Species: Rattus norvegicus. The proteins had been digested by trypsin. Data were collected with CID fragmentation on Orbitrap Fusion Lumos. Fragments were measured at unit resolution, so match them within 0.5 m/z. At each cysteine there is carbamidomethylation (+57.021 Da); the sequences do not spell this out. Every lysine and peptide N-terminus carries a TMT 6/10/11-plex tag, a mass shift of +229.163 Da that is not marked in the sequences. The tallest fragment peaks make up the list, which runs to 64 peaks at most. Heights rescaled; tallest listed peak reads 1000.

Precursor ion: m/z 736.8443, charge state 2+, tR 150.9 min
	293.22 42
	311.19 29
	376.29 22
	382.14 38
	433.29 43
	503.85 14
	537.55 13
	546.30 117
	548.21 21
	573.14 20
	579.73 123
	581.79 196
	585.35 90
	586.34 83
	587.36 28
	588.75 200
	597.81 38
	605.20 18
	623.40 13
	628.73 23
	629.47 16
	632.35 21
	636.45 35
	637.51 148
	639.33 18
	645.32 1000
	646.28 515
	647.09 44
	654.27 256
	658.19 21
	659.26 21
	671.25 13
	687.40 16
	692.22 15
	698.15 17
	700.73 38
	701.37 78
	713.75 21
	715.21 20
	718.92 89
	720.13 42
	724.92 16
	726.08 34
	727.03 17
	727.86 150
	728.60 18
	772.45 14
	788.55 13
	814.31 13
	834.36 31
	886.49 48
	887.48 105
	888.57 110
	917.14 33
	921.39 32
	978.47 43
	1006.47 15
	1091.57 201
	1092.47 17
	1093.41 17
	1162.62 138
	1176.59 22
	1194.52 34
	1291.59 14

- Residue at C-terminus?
  The residue is tyrosine (Y).

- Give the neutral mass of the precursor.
  Subtract 1.00728 from the m/z and multiply the result by 2: 1471.674 Da.

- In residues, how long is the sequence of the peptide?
  Its length is 12 residues.

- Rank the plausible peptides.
  GNFGDNSGLAEY
P(correct): 0.99

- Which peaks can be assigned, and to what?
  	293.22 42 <y2-H2O>
	311.19 29 <y2>
	376.29 22 <none>
	382.14 38 <y3>
	433.29 43 <none>
	503.85 14 <none>
	537.55 13 <none>
	546.30 117 <none>
	548.21 21 <b3>
	573.14 20 <none>
	579.73 123 <none>
	581.79 196 <none>
	585.35 90 <none>
	586.34 83 <none>
	587.36 28 <none>
	588.75 200 <none>
	597.81 38 <none>
	605.20 18 <none>
	623.40 13 <none>
	628.73 23 <none>
	629.47 16 <none>
	632.35 21 <none>
	636.45 35 <none>
	637.51 148 <none>
	639.33 18 <none>
	645.32 1000 <none>
	646.28 515 <none>
	647.09 44 <none>
	654.27 256 <none>
	658.19 21 <none>
	659.26 21 <none>
	671.25 13 <none>
	687.40 16 <none>
	692.22 15 <none>
	698.15 17 <none>
	700.73 38 <none>
	701.37 78 <none>
	713.75 21 <none>
	715.21 20 <none>
	718.92 89 <none>
	720.13 42 <none>
	724.92 16 <none>
	726.08 34 <none>
	727.03 17 <none>
	727.86 150 <precursor-H2O++>
	728.60 18 <none>
	772.45 14 <none>
	788.55 13 <none>
	814.31 13 <none>
	834.36 31 <b6>
	886.49 48 <none>
	887.48 105 <none>
	888.57 110 <none>
	917.14 33 <none>
	921.39 32 <b7>
	978.47 43 <b8>
	1006.47 15 <none>
	1091.57 201 <b9>
	1092.47 17 <b9 M+1>
	1093.41 17 <none>
	1162.62 138 <b10>
	1176.59 22 <none>
	1194.52 34 <none>
	1291.59 14 <none>

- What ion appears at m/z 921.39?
  Assignment for m/z 921.39: b7, i.e. the first 7 residues (GNFGDNS), charge 1+.